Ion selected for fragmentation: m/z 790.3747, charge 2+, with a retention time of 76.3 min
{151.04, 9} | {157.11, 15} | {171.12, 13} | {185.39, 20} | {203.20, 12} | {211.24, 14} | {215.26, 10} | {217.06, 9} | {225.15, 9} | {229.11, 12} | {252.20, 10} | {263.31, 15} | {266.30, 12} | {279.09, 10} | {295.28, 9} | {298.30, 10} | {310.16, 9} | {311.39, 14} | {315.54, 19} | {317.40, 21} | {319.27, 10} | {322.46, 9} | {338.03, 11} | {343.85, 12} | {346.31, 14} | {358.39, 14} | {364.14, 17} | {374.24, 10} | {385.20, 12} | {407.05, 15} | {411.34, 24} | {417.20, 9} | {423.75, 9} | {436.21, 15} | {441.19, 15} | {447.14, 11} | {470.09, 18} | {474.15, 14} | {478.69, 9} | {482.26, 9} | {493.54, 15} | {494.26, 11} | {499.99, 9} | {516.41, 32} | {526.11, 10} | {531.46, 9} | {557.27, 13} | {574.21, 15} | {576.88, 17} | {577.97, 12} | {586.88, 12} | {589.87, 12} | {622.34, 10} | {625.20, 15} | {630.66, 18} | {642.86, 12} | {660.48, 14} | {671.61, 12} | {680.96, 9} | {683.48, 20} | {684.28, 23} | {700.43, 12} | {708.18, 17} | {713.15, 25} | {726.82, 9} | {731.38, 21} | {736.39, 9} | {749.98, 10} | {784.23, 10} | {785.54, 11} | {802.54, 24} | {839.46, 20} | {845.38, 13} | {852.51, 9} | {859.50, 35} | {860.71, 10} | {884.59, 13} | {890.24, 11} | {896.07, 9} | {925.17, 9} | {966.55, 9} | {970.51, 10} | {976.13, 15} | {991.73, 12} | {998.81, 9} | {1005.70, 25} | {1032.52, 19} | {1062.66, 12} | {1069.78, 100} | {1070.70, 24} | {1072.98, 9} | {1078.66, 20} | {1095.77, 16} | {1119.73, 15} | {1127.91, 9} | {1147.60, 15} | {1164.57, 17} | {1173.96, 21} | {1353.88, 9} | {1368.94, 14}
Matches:
1) FDTM(ox)PLGAAADELGR (confidence 0.99)
Mods: oxidation on M4; Theoretical neutral mass: 1578.7348 Da; Cleavages seen: 8 of 14; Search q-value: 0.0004; Observed mass: 1578.735 Da
Fragment assignments:
y4	474.15
y6	660.48
y7	731.38
y8	802.54
y9	859.50
y11	1069.78
b2	263.31
b3	364.14
y1-H2O	157.11
b3-H2O	346.31
y11 13C	1070.70

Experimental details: The proteins underwent trypsin digestion. Fragmented using HCD. The fragment scans are low resolution (about ±0.5 m/z).